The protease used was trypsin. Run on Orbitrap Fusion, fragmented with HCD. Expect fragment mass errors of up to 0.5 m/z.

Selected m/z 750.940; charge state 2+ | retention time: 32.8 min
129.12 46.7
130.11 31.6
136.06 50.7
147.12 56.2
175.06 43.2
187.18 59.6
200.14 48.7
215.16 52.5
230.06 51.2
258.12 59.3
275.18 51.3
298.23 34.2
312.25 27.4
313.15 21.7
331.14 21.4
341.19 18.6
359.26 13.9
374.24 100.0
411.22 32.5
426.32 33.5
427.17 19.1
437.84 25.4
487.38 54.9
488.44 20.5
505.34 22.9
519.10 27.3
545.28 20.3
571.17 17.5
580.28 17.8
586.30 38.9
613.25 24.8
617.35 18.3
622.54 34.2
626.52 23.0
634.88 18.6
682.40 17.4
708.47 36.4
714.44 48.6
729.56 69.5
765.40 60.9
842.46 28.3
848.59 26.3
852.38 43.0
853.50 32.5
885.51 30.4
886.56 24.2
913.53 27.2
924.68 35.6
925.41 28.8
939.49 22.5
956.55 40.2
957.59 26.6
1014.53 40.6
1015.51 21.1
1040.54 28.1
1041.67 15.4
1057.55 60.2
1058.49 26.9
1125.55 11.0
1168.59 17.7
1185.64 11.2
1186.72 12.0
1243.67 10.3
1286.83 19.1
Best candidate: ITTQTAK[Carbamyl]QVIVQK
Est. probability: 0.90
PTMs: carbamylation on K7
Calculated monoisotopic mass: 1499.8671 Da
Bond coverage: 11 of 12
Observed mass: 1499.865 Da
Order not shown by the fragments: I1-T2
Interpreted peaks:
y1: 147.12
y2: 275.18
y3: 374.24
y4: 487.38
y5: 586.30
y6: 714.44
y7: 885.51
y8: 956.55
y9: 1057.55
y10: 1185.64
y11: 1286.83
b2: 215.16
b5: 545.28
b9: 1014.53
y1-H2O: 129.12
y8-NH3: 939.49
y9-NH3: 1040.54
y10-NH3: 1168.59
y11-H2O++: 634.88
b3-H2O: 298.23
b4-H2O: 426.32
a2: 187.18
y4 13C: 488.44
y8 13C: 957.59
b9 13C: 1015.51
y9-NH3 13C: 1041.67
y9 13C: 1058.49